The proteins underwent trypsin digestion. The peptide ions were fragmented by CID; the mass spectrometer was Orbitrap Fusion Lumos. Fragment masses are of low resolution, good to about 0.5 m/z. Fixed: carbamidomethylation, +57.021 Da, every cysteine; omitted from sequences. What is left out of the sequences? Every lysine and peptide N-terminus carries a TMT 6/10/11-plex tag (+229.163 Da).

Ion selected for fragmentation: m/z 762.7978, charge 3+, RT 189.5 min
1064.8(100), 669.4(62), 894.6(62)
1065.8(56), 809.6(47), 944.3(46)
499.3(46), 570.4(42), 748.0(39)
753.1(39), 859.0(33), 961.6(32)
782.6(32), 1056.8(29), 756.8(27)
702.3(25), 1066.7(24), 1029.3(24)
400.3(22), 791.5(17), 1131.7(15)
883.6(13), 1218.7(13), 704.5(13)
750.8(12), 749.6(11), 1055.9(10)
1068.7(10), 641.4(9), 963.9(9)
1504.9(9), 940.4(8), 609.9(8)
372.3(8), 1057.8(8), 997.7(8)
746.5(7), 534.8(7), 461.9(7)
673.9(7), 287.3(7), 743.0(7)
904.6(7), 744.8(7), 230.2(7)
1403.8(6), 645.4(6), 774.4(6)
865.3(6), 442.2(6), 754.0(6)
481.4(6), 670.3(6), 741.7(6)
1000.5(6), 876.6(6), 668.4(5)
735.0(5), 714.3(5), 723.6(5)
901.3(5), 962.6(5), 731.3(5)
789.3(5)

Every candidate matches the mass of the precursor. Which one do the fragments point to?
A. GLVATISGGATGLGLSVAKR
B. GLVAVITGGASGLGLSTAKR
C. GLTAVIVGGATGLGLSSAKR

Option B: GLVAVITGGASGLGLSTAKR. Matching the b and y ions to the spectrum gives 11 for A, 30 for B and 15 for C.

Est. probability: 99%
Fragment assignments:
m/z 669.4: b5
m/z 894.6: y17++
m/z 809.6: y15++
m/z 944.3: y18++
m/z 499.3: b3
m/z 570.4: b4
m/z 753.1: y14++
m/z 859.0: y16++
m/z 961.6: y7
m/z 782.6: b6
m/z 1056.8: b19++
m/z 756.8: prec-H2O+++
m/z 702.3: y13++
m/z 400.3: b2
m/z 791.5: y5
m/z 1131.7: y9
m/z 883.6: b7
m/z 1218.7: y10
m/z 704.5: y4
m/z 1068.7: b10
m/z 641.4: a5
m/z 1504.9: y14
m/z 609.9: y10++
m/z 372.3: a2
m/z 997.7: b9
m/z 534.8: b10++
m/z 673.9: y12++
m/z 287.3: b1
m/z 904.6: y6
m/z 1403.8: y13
m/z 645.4: y11++
m/z 774.4: y5-NH3
m/z 670.3: b5 M+1
m/z 1000.5: y19++
m/z 962.6: y7 M+1